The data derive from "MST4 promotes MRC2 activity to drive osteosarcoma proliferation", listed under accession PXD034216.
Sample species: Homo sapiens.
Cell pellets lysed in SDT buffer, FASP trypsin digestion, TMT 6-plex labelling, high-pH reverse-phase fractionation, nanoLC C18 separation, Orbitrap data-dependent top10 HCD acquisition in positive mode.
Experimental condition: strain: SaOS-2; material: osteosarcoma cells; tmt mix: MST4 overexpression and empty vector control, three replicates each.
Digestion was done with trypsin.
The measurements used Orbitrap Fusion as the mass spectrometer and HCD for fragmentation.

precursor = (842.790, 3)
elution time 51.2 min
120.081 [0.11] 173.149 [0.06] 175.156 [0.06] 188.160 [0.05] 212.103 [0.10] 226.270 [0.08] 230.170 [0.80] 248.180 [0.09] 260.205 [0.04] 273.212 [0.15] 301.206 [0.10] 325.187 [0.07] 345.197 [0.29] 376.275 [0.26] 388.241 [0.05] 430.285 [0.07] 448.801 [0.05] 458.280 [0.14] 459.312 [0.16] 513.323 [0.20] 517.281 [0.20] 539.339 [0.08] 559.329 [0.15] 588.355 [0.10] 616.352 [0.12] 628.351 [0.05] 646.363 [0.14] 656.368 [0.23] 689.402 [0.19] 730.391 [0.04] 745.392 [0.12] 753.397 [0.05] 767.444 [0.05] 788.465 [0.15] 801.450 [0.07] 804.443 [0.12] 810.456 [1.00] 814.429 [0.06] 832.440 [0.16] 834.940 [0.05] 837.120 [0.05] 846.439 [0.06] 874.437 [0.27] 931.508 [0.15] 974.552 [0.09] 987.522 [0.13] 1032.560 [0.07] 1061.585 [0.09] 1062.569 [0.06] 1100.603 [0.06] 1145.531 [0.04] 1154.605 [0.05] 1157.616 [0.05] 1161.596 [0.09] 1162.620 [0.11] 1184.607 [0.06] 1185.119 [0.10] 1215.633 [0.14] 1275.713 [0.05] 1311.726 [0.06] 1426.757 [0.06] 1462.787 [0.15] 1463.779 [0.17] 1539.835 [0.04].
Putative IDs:
1) [TMT6plex]-ASEVEEILDGNDEK[TMT6plex]YK[TMT6plex]: 99%
PTMs: a TMT 6/10/11-plex tag on the N-terminus, a TMT 6/10/11-plex tag on K14 and a TMT 6/10/11-plex tag on K16 | Molecular formula: C102[13C]12H183N22[15N]3O38 | Monoisotopic mass: 2525.3469 Da | Intensity explained: 40% | Bond coverage: 13 of 15 | Protein: SWI/SNF-related matrix-associated actin-dependent regulator of chromatin subfamily B member 1 (SMARCB1, Q12824) | Location: 93-108 | Order not shown by the fragments: G10-D12
Fragment ions: 230.170 [cleaved tag], 273.212 [a1], 301.206 [b1], 376.275 [y1], 388.241 [b2], 448.801 [y3^2], 513.323 [y4^2], 517.281 [b3], 539.339 [y2], 588.355 [a4], 616.352 [b4], 656.368 [y7^2], 745.392 [b5], 837.120 [precursor-NH3^3], 846.439 [a6], 874.437 [b6], 987.522 [b7], 1100.603 [b8], 1215.633 [b9], 1311.726 [y7], 1426.757 [y8], 1539.835 [y9]